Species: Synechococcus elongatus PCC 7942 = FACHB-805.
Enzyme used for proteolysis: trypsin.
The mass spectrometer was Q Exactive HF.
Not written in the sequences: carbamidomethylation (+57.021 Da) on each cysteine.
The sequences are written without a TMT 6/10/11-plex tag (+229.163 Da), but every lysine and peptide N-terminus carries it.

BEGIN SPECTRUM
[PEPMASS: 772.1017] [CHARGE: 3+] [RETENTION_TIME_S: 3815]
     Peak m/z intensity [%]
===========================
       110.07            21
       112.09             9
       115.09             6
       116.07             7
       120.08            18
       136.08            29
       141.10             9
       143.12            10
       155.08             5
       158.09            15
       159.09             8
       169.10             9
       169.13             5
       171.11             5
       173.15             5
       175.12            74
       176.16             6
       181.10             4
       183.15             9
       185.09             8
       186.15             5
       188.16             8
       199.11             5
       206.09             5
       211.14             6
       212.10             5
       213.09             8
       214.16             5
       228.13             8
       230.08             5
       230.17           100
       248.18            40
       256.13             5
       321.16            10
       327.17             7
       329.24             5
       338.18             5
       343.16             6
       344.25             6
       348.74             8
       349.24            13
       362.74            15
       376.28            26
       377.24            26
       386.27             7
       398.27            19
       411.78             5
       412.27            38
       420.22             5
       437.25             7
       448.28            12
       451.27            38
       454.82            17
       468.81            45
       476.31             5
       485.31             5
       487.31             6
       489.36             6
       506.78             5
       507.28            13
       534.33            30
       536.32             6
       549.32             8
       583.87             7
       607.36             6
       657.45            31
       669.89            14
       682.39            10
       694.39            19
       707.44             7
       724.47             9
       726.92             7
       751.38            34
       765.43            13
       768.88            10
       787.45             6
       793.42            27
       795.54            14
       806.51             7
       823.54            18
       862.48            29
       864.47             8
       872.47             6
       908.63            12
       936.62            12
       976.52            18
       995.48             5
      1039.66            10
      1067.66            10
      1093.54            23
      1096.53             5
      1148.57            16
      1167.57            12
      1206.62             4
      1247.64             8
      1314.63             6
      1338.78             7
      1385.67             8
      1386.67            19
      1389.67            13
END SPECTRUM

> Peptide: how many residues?
The peptide is 20 residues long.

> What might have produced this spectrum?
RPGLAVIMVGDNPASAVYVR (secure, 98%)

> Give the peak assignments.
y(1) at 175.12, y(3) at 437.25, y(4) at 536.32, y(5) at 607.36, y(6) at 694.39, y(7) at 765.43, y(8) at 862.48, y(9) at 976.52, y(11) at 1148.57, y(12) at 1247.64, b(1) at 386.27, b(5) at 724.47, b(5)^2 at 362.74, b(6) at 823.54, b(6)^2 at 412.27, b(7) at 936.62, b(7)^2 at 468.81, b(8) at 1067.66, b(8)^2 at 534.33, b(9)^2 at 583.87, b(11) at 1338.78, b(11)^2 at 669.89, b(12)^2 at 726.92, y(1)-NH3 at 158.09, y(3)-NH3 at 420.22, b(5)-NH3 at 707.44, b(6)-NH3 at 806.51, a(6) at 795.54, a(7) at 908.63, a(8) at 1039.66, internal-PAS at 256.13, internal-PASA at 327.17, Imm-R-NH3 at 112.09, Imm-Y at 136.08, cleaved tag at 230.17
Probable co-eluting peptide: FATSDLNDLYR (2+), giving y(2) at 338.18, b(2) at 448.28, y(3) at 451.27, b(3) at 549.32, b(5) at 751.38, y(6) at 793.42, b(6) at 864.47, y(8) at 995.48, b(8) at 1093.54, y(9) at 1096.53, y(10) at 1167.57, b(9) at 1206.62